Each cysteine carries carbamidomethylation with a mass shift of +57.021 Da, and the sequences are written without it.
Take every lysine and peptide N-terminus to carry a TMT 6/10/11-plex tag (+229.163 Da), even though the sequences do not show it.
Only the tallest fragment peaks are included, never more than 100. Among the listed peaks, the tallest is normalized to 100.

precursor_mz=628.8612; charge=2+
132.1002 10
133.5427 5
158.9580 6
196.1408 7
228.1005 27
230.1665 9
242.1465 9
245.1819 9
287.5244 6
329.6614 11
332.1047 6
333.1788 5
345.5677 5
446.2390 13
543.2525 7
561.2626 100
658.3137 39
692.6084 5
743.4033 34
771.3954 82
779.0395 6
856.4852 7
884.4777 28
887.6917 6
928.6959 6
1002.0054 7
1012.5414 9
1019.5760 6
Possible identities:
1. TDDPLLQLL (prob. 99%)
Modified residues: only the fixed ones
Monoisotopic mass: 1255.7227 Da
Precursor mass error: -11.8 ppm
Explained intensity: 76%
Bonds covered: 7 of 8
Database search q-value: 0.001
Species: Mus musculus
Termini: one end was not made by the enzyme
Peak annotations: b3 = 561.2626; b5 = 771.3954; b4 = 658.3137; a5 = 743.4033; b6 = 884.4777; b2 = 446.2390; y1 = 132.1002; y2 = 245.1819; b7 = 1012.5414; tag ion = 230.1665; int LQ = 242.1465; b3-H2O = 543.2525; a6 = 856.4852

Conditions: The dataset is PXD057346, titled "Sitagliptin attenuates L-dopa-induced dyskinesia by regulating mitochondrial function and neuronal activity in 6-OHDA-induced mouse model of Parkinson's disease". Sample from Mus musculus. Experimental condition: run type: fraction series; material: striatum; mixed conditions: vehicle + L-dopa and sitagliptin + L-dopa; fraction: fraction 09. Enzymatic digestion was performed using trypsin. The mass spectrometer used was Orbitrap Exploris 240, with HCD as the fragmentation method.